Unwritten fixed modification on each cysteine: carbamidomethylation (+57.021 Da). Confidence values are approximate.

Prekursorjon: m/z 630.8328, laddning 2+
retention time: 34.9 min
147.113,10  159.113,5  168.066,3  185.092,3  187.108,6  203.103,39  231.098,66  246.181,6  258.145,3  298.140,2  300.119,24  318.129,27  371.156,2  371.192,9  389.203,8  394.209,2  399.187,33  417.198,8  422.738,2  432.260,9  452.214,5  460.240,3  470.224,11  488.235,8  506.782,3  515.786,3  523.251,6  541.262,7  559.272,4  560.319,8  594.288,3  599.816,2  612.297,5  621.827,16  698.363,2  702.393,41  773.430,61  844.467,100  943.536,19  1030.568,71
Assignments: y1 at 147.113, y2 at 246.181, y3 at 432.260, y4 at 560.319, y6 at 702.393, y7 at 773.430, y8 at 844.467, y8++ at 422.738, y9 at 943.536, y10 at 1030.568, y10++ at 515.786, b2 at 231.098, b3 at 318.129, b4 at 417.198, b5 at 488.235, b6 at 559.272, y10-H2O++ at 506.782, b3-H2O at 300.119, b4-H2O at 399.187, b5-H2O at 470.224, b6-H2O at 541.262, b7-H2O at 612.297, a2 at 203.103, a4 at 389.203, a5 at 460.240, precursor-H2O++ at 621.827, int SV-CO at 159.113, int SV at 187.108, int SVA at 258.145
Rank 1: TESVAAAAQWVK
Confidence in the match: 99%
Could also be: -
Bond coverage: 9 of 11
Stretches of unproven order: T1-E2

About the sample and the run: Sample conditions: run type: standard. Spectra were acquired by HCD fragmentation. Origin: chemical peptide synthesis.